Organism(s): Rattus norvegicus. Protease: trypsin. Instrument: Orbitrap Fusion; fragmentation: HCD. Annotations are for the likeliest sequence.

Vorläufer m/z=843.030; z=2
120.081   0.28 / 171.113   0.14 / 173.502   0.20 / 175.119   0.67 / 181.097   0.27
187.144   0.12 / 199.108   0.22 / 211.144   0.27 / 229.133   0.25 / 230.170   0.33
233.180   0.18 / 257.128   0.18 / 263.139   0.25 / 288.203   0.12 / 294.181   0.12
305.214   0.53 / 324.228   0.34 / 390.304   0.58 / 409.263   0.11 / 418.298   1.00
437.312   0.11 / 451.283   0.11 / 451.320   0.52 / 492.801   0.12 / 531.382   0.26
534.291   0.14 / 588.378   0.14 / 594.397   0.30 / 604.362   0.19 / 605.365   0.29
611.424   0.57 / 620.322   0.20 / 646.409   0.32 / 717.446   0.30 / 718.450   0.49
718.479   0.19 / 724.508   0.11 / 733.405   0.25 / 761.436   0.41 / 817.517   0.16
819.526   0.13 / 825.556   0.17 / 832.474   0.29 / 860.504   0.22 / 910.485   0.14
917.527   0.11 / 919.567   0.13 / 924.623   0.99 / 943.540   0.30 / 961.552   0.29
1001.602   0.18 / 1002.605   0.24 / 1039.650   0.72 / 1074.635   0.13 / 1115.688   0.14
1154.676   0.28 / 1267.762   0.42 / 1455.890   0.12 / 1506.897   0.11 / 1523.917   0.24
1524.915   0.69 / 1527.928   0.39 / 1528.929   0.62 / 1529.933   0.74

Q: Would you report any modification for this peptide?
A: Yes, this peptide has a TMTpro tag on the N-terminus.

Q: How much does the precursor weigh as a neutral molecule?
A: 1684.045 Da, which is the difference m/z − 1.00728 multiplied by 2.

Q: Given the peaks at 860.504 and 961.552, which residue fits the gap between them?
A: Between the peaks lies a gap of 101.048, matching threonine (T), for which the residue mass is 101.048.

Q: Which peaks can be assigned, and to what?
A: 175.119 y1, 211.144 int(IP), 288.203 y2, 305.214 cleaved tag, 324.228 int(IPL), 390.304 a1, 418.298 b1, 437.312 int(IPLL), 531.382 b2, 594.397 y5-NH3, 611.424 y5, 646.409 b3, 724.508 y6, 761.436 b4, 825.556 y7, 860.504 b5, 924.623 y8, 943.540 b6-H2O, 961.552 b6, 1039.650 y9, 1074.635 b7, 1154.676 y10, 1267.762 y11

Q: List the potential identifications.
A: [TMTpro]-ILDDVTIPLLLR, very high

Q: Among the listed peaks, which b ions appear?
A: b1, b2, b3, b4, b5, b6 and b7.